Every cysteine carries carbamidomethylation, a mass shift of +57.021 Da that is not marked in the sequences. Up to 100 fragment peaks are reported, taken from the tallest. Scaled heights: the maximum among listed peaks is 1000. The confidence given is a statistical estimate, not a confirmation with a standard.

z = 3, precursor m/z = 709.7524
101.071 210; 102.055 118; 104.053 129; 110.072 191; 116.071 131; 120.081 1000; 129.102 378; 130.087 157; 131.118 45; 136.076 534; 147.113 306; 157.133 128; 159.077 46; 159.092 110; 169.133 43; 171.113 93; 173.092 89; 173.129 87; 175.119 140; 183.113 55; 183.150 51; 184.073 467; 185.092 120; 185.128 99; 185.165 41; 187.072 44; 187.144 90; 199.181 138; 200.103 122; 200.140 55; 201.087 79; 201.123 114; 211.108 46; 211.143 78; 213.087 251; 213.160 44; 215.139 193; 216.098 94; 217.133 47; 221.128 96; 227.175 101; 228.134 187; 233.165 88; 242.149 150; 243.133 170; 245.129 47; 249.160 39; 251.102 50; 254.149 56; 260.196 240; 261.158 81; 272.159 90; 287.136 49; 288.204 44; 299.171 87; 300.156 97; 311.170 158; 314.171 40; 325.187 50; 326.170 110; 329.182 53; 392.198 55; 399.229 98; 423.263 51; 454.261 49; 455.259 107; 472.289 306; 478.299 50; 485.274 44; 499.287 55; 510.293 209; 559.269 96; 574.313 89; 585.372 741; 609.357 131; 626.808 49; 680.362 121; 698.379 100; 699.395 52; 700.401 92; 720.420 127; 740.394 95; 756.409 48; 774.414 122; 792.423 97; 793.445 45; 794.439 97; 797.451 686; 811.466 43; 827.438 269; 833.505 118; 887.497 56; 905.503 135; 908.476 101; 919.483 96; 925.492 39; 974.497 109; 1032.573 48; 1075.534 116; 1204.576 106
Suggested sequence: LPFFLSSLLALQPDIPSLR - 90%
Mods: none | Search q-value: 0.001 | Measured neutral mass: 2126.235 Da
What each peak is: 120.08 [immonium F], 585.37 [y5], 797.45 [y7], 472.29 [y4], 101.07 [immonium Q], 228.13 [y4-NH3²⁺], 175.12 [y1], 905.50 [b8], 774.41 [b7-H2O], 326.17 [internal PDI], 455.26 [y4-NH3], 908.48 [y8-NH3], 399.23 [y7²⁺], 792.42 [b7], 700.40 [y6], 211.14 [b2], 887.50 [b8-H2O], 392.20 [internal PFF], 183.15 [a2], 454.26 [y8-H2O²⁺], 288.20 [y2], 925.49 [y8]

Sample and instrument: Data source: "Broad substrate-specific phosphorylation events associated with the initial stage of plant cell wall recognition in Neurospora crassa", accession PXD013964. Sample organism: Neurospora crassa. The sample: strain: FGSC 2489; genotype: wild type; medium: Vogel's salts, pre-grown on 2% sucrose; treatment: glucomannodextrins; dose: 2 mM; time: 2 minute. The enzyme used for digestion was trypsin. Recorded on Q Exactive.